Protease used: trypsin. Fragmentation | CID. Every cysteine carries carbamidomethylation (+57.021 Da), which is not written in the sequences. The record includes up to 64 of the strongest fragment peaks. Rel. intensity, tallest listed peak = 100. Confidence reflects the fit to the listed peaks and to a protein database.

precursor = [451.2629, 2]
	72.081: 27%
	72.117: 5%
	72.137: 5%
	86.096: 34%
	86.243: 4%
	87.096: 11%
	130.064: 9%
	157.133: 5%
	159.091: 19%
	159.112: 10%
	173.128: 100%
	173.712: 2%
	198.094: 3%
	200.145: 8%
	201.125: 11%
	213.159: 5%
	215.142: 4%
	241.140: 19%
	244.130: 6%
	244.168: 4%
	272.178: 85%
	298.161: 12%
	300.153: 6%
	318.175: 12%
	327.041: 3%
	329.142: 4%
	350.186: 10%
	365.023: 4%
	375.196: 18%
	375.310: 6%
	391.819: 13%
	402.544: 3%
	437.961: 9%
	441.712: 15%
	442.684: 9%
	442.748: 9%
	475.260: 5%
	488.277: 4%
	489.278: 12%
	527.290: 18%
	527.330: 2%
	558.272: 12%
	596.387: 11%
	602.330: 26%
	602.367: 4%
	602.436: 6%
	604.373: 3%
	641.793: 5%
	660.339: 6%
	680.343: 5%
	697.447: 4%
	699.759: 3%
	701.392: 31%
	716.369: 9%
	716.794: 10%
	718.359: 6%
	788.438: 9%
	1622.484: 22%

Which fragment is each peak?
{"y3 +GNK": 318.175, "y4 +G": 375.196, "y5 +L": 488.277, "y6 +N": 602.330, "y7 +V": 701.392, "b2 +SL": 201.125, "y2-NH3": 244.130, "a2": 173.128, "prec-NH3(2+)": 442.748, "imm V": 72.081, "imm L/I": 86.096}

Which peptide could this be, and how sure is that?
SLVNLGGNK
Confidence: 90%

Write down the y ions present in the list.
y3, y4, y5, y6 and y7.

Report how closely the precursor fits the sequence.
Since the calculated m/z is 451.2587, the error works out to +9.3 ppm.

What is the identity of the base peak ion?
m/z 173.128 is identified as a2, representing the first 2 residues (SL), charge 1+, minus CO.

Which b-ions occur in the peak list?
b2.